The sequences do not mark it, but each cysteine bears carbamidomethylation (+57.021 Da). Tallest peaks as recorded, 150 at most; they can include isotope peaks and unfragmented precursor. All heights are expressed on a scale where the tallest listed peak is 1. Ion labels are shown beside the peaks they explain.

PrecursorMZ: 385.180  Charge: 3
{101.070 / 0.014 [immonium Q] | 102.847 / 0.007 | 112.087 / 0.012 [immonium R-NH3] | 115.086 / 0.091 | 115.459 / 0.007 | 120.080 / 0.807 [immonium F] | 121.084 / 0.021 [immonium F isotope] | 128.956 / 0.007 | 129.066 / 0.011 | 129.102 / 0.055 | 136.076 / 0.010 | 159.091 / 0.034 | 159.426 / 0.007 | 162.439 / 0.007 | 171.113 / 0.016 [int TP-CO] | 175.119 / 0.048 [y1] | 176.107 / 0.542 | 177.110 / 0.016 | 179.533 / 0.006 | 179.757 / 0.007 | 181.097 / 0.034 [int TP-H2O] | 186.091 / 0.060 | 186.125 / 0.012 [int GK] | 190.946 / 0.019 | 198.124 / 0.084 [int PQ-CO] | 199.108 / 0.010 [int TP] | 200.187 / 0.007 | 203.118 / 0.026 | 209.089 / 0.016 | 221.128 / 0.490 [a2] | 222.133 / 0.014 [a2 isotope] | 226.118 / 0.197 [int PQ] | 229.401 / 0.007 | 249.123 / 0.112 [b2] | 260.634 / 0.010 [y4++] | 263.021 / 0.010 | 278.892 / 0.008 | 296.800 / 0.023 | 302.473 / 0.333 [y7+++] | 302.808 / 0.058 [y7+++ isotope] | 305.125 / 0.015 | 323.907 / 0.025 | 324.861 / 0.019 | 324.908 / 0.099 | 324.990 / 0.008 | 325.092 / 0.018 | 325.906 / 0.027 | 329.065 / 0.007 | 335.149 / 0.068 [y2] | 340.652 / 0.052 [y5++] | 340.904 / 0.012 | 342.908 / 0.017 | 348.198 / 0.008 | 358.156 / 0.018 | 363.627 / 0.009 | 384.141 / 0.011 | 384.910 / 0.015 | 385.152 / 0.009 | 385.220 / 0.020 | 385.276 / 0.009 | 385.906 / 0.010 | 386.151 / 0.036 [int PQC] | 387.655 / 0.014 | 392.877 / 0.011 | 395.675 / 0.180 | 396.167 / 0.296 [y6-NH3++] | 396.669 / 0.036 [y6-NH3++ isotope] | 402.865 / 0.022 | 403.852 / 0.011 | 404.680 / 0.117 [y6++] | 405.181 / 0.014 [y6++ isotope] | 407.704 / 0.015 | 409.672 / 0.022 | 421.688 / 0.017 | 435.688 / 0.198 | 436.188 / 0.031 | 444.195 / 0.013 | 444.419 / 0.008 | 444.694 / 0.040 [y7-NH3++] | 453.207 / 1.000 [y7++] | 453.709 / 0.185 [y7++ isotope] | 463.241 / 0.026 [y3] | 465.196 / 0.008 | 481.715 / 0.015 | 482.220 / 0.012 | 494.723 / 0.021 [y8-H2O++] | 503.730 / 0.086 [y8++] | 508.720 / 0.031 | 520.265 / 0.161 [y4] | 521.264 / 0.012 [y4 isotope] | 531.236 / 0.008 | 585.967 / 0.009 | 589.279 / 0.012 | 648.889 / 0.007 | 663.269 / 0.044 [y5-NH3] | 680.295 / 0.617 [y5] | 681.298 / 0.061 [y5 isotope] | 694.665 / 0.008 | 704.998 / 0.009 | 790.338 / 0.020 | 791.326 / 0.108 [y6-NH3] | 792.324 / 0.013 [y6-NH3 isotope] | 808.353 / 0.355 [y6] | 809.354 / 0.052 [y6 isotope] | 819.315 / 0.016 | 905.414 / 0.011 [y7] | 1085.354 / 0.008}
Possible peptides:
  FTPQCGKCR: almost certain, 99%
Modified residues: only the fixed ones; Molecular formula: C47H76N16O14S2; Theoretical neutral mass: 1152.5168 Da; Share of listed intensity explained: 74%; Cleavages seen: 8 of 8; Residues whose order the peaks leave open: none

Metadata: Organism: Homo sapiens. Note that fragmentation was by HCD.